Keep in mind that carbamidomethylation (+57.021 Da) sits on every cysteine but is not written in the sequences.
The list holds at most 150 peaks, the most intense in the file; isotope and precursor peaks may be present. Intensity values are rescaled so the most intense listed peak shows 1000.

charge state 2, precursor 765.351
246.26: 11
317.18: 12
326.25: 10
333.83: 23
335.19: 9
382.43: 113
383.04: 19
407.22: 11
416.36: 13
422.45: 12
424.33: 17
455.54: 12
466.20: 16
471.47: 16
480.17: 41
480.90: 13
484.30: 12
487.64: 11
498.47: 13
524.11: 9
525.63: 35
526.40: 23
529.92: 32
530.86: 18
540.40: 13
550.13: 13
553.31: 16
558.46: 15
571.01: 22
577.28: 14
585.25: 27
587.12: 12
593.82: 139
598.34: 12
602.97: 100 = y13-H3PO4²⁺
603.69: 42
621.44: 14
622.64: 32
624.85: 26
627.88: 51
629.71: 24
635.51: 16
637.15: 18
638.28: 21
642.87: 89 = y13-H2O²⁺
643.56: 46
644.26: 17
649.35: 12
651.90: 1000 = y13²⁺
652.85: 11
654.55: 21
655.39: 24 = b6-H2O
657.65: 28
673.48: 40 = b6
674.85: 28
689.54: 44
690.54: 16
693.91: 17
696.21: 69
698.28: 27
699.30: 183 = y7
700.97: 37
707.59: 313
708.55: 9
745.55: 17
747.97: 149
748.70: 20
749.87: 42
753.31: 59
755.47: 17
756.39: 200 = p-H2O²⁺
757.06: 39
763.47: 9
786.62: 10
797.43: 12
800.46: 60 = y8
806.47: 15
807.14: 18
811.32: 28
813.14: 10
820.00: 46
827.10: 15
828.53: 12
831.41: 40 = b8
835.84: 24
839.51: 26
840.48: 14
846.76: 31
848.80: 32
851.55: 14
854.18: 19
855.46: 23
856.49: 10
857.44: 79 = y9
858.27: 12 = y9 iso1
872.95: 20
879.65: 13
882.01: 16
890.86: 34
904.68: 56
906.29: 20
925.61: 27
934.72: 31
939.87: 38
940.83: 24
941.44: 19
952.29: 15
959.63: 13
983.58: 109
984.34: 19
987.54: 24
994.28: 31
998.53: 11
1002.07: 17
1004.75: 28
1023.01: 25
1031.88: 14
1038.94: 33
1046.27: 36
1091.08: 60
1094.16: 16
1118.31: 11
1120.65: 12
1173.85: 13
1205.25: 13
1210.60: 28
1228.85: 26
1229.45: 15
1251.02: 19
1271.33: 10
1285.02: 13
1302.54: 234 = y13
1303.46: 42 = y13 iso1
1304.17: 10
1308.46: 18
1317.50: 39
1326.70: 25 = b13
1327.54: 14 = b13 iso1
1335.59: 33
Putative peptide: NLPNSFGTGASS(ph)IGK [60%]; or NLPNSFGTGAS(ph)SIGK [35%]

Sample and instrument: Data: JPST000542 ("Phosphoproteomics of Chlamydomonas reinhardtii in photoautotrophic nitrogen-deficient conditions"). The sample: organism: Chlamydomonas reinhardtii; material: cells; genotype: tar1-1 mutant; medium: photoautotrophic, nitrogen-deficient, air with 5% CO2. Enzyme: trypsin. Spectrometer: LTQ Orbitrap. Fragment masses are of low resolution, good to about 0.5 m/z.